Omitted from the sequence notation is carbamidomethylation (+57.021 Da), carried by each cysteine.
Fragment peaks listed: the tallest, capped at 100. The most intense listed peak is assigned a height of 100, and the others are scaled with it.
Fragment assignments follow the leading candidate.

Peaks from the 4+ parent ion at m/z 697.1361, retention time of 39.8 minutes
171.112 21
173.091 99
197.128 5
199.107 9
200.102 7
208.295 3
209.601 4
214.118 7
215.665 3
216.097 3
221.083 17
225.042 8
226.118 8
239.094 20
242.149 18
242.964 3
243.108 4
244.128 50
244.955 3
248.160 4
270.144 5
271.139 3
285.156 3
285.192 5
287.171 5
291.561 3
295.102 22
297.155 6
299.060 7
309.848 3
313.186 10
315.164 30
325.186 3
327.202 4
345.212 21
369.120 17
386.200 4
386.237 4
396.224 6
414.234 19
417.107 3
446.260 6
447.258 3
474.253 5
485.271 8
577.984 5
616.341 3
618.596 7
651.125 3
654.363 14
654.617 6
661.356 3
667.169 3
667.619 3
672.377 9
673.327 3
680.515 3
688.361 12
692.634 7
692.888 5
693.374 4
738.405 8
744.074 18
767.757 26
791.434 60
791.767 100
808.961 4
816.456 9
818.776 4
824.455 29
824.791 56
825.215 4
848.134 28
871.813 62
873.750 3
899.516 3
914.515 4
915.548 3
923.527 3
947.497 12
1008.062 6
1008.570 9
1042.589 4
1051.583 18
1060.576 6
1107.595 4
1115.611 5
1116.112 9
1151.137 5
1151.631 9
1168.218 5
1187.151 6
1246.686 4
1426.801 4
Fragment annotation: 248.160 = y(2), 345.212 = y(3), 446.260 = y(4), 688.361 = y(6), 816.456 = y(7), 947.497 = y(8), 474.253 = y(8)^2, 1060.576 = y(9), 1246.686 = y(11), 808.961 = y(14)^2, 577.984 = y(15)^3, 1008.062 = y(18)^2, 672.377 = y(18)^3, 1051.583 = y(19)^2, 1115.611 = y(20)^2, 744.074 = y(20)^3, 1151.137 = y(21)^2, 767.757 = y(21)^3, 791.434 = y(22)^3, 824.455 = y(23)^3, 848.134 = y(24)^3, 871.813 = y(25)^3, 173.091 = b(2), 244.128 = b(3), 315.164 = b(4), 414.234 = b(5), 485.271 = b(6), 327.202 = y(3)-18, 226.118 = b(3)-18, 297.155 = b(4)-18, 396.224 = b(5)-18, 654.363 = b(14)-18^2, 287.171 = a(4), 386.237 = a(5), 692.634 = parent-18^4, 171.112 = AV internal, 199.107 = TP internal, 200.102 = AQ internal, 214.118 = AAA internal, 216.097 = QS internal, 242.149 = AAV internal, 243.108 = NQ internal, 271.139 = AAQ internal, 313.186 = AAAV internal, 386.200 = QSGI internal, 692.888 = parent-18^4 iso1, 791.767 = y(22)^3 iso1, 824.791 = y(23)^3 iso1, 1008.570 = y(18)^2 iso1, 1116.112 = y(20)^2 iso1, 1151.631 = y(21)^2 iso1
Leading candidate: TAAAVAAQSGILDRTISVIMKNQTPTK
How sure: firm
Modified residues: none; Calculated monoisotopic mass: 2784.5168 Da; Share of listed intensity explained: 79%; Bond coverage: 18 of 26; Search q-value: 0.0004; Measured neutral mass: 2784.515 Da; Residues whose order the peaks leave open: T1-A2, G10-L12, R14-I16, S17-V18, N22-Q23, T26-K27

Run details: Enzymatic digestion was performed using trypsin. Acquired with HCD fragmentation.